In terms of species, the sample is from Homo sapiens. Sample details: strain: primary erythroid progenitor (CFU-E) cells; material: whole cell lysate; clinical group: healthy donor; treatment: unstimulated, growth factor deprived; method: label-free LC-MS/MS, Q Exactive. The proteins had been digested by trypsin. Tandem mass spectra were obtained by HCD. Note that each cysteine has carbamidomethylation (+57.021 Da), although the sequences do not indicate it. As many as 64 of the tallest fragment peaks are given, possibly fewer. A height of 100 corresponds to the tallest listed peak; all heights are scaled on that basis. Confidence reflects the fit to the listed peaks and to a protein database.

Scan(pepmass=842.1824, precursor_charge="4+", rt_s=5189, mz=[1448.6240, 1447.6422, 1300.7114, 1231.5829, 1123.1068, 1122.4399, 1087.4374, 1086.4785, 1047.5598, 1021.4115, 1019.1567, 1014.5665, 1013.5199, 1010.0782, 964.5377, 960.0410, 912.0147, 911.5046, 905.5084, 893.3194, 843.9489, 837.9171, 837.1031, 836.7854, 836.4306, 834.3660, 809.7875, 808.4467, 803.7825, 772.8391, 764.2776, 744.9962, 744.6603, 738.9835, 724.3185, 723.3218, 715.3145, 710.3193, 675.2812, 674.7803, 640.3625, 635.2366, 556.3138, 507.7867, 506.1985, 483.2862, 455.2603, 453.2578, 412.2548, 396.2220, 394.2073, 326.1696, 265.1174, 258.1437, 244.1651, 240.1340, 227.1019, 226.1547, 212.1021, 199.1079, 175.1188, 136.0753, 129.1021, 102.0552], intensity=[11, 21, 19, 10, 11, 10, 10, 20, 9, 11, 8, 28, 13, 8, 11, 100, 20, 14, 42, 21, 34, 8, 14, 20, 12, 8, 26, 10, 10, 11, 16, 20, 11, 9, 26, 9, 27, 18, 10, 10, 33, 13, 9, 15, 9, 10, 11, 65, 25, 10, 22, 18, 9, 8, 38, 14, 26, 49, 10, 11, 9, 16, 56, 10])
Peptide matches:
  [Gln->pyro-Glu]-QEQHEEEKTPEVPPAQPKPGVAAPPEVAPAPK | highly likely, 90%
Modified residues: cyclisation to pyroglutamate on the N-terminus; Formula: C150H233N39O49; Calculated mass: 3364.6939 Da; Matched intensity: 65%; Bond coverage: 16 of 31; Source protein: Protein PRRC2C (PRRC2C, Q9Y520)
Ions assigned: imm. E at 102.0552, y1-H2O at 129.1021, internal TP at 199.1079, y2-H2O at 226.1547, internal PE at 227.1019, internal AAP at 240.1340, y2 at 244.1651, internal EK at 258.1437, internal PEV at 326.1696, internal PPAQ at 394.2073, y8-NH3^2 at 396.2220, y4 at 412.2548, y9^2 at 453.2578, y5 at 483.2862, b4 at 506.1985, b5 at 635.2366, y20^3 at 640.3625, b11^2 at 674.7803, b11^2 M+1 at 675.2812, b12-H2O^2 at 715.3145, b12^2 at 724.3185, b6 at 764.2776, b13^2 at 772.8391, y8 at 808.4467, prec-NH3^4 at 837.9171, b7 at 893.3194, y9 at 905.5084, y19^2 at 911.5046, y20^2 at 960.0410, b8 at 1021.4115, y11 at 1047.5598, b9 at 1122.4399, y14 at 1300.7114, b12 at 1447.6422